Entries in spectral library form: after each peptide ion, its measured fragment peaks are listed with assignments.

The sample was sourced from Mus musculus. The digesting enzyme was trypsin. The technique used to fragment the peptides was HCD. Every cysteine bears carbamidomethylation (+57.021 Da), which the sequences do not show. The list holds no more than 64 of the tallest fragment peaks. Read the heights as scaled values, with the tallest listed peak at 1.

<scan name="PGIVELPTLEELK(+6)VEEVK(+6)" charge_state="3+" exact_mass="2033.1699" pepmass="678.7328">
<mass>102.055 104.053 110.072 120.081 127.087 129.102 135.122 136.106 143.118 153.133 155.081 159.092 166.086 171.112 181.097 185.165 199.107 201.123 205.100 213.159 213.323 215.138 229.118 233.095 240.170 243.134 249.123 251.121 252.201 267.134 268.165 294.181 305.560 308.171 339.238 341.146 342.201 363.232 367.233 380.164 399.223 407.240 423.726 441.233 496.277 506.308 510.288 535.774 609.357 664.890 704.410 713.414 743.469 769.956 846.446 856.553 959.530 985.599 1114.636 1174.624 1227.724 1273.702 1328.764 1425.821</mass>
<I>0.074 0.162 0.110 0.173 0.144 0.063 0.333 0.146 0.078 0.280 1.000 0.076 0.206 0.125 0.083 0.068 0.096 0.109 0.060 0.080 0.064 0.121 0.342 0.118 0.147 0.086 0.065 0.059 0.299 0.347 0.564 0.061 0.071 0.211 0.155 0.073 0.120 0.060 0.123 0.064 0.110 0.338 0.116 0.072 0.160 0.424 0.093 0.092 0.291 0.066 0.072 0.605 0.153 0.110 0.269 0.107 0.178 0.103 0.142 0.063 0.064 0.059 0.063 0.216</I>
<label>"E immonium" "" "" "" "a2" "" "y1-H2O" "y1-NH3" "internal GI-CO" "y1" "b2" "" "" "internal GI" "internal PT-H2O" "internal IV-CO" "internal PT" "internal VE-CO" "" "internal IV" "" "internal TL" "internal VE" "" "a3" "internal EL" "" "" "y2" "" "b3" "" "" "" "a4" "" "internal IVE" "y3-H2O" "b4" "" "internal GIVE" "" "" "internal ELPT" "b5" "" "y4" "" "b6" "y11++" "b13-H2O++" "b13++" "y6" "y13++" "" "y7" "" "y8" "y9" "" "y10" "b12-H2O" "y11" "b13"</label>
</scan>
Confidence: 0.99

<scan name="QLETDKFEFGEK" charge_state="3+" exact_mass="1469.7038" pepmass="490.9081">
<mass>101.071 102.055 110.072 113.071 120.081 129.066 129.102 130.086 131.082 135.123 136.076 141.066 147.113 159.077 173.129 175.119 182.081 185.092 187.071 187.144 191.118 196.144 197.129 201.124 213.087 214.155 215.139 219.113 224.140 225.123 226.118 240.134 244.129 249.123 258.145 277.118 288.134 305.567 333.177 353.182 413.708 428.190 442.730 465.277 478.245 480.245 484.905 500.243 550.767 565.246 569.256 591.276 597.277 603.278 606.283 609.288 615.287 697.351 735.440 754.357 756.356 766.380 884.451 894.407</mass>
<I>0.074 0.256 0.046 0.066 1.000 0.095 0.716 0.224 0.072 0.070 0.074 0.080 0.288 0.057 0.136 0.052 0.058 0.043 0.060 0.068 0.092 0.177 0.578 0.087 0.051 0.114 0.059 0.048 0.109 0.093 0.110 0.051 0.055 0.092 0.077 0.093 0.066 0.064 0.203 0.066 0.051 0.049 0.097 0.130 0.057 0.320 0.095 0.058 0.119 0.070 0.148 0.073 0.054 0.051 0.191 0.189 0.044 0.047 0.049 0.067 0.246 0.067 0.047 0.094</I>
<label>"a1" "E immonium" "" "" "F immonium" "" "y1-H2O" "y1-NH3" "" "" "" "" "y1" "internal GE-CO" "" "" "" "" "internal GE" "" "" "" "" "" "" "a2" "" "" "b2-H2O" "b2-NH3" "" "" "internal DK" "internal FE-CO" "y2-H2O" "internal FE" "" "" "y3" "b3-H2O" "" "" "y7++" "" "" "y4" "precursor-H2O+++" "y8++" "y9++" "" "b5-H2O" "y5-H2O" "" "" "y10-H2O++" "y5" "y10++" "b6-H2O" "" "" "y6" "" "y7" ""</label>
</scan>
Confidence: 0.99

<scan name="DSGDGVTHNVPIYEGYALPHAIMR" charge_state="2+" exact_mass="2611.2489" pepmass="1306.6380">
<mass>110.072 136.076 138.055 168.065 171.076 175.119 181.311 186.076 204.087 239.113 244.092 252.109 289.162 305.558 306.158 333.166 351.177 353.156 419.241 432.136 452.225 490.281 509.245 608.315 614.240 632.251 713.393 724.391 741.315 751.301 769.311 837.475 855.354 865.342 866.333 883.353 900.478 908.517 909.519 954.423 964.410 965.401 982.420 991.510 1042.031 1074.496 1075.500 1110.549 1120.076 1124.551 1128.597 1249.615 1257.634 1289.615 1298.129 1298.627 1420.697 1421.707 1630.838 1631.842 1730.914 1843.950 1844.959 1889.873</mass>
<I>0.139 0.045 0.128 0.045 0.055 0.146 0.043 0.053 0.141 0.111 0.051 0.106 0.067 0.046 0.104 0.075 0.086 0.132 0.087 0.042 0.120 0.072 0.070 0.091 0.051 0.050 0.056 0.485 0.093 0.081 0.165 0.073 0.060 0.045 0.061 0.433 0.056 0.056 0.063 0.143 0.061 0.080 0.471 0.110 0.069 0.049 0.056 0.045 0.104 0.044 0.164 0.101 0.074 0.051 0.086 0.183 0.078 0.150 0.418 1.000 0.161 0.048 0.136 0.049</I>
<label>"H immonium" "Y immonium" "" "" "" "y1" "" "" "" "internal TH" "" "internal HN" "" "" "y2" "" "internal HNV" "internal THN" "y3" "b5" "internal VTHN" "y4" "" "" "b7-H2O" "b7" "" "y6" "a8" "b8-H2O" "b8" "y7" "a9" "b9-H2O" "b9-NH3" "b9" "" "y8" "y8 M+1" "a10" "b10-H2O" "b10-NH3" "b10" "" "" "" "" "" "" "" "y10" "" "y11" "" "" "" "y12" "" "y14" "" "" "y16" "" ""</label>
</scan>
Confidence: 0.99